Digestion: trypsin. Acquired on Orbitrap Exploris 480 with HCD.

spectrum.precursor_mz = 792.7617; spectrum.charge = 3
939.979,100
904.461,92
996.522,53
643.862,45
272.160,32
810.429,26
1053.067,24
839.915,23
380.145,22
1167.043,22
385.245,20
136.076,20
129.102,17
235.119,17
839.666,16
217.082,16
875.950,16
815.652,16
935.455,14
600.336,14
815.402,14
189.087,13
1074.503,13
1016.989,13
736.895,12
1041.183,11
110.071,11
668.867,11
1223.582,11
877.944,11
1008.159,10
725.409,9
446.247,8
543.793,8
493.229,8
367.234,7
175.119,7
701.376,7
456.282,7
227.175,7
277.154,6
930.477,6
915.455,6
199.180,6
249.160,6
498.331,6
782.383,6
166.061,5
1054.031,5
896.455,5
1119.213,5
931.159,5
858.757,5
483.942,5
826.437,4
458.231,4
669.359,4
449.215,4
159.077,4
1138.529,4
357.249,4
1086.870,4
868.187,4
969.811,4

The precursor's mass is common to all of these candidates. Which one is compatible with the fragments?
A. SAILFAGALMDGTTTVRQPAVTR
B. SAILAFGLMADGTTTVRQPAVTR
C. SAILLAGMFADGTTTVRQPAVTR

C (SAILLAGMFADGTTTVRQPAVTR). Matched b and y ions per candidate: 8 for A, 10 for B and 14 for C.

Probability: 99%
Peak assignments:
- b2, 159.08
- y1, 175.12
- int. IL-CO, 199.18
- int. IL, 227.18
- b3, 272.16
- a4, 357.25
- b4-H2O, 367.23
- b4, 385.25
- b5, 498.33
- y12²⁺, 643.86
- y13²⁺, 701.38
- y14²⁺, 736.90
- y15²⁺, 810.43
- y16²⁺, 875.95
- y17²⁺, 904.46
- y18²⁺, 939.98
- y19²⁺, 996.52
- y20²⁺, 1053.07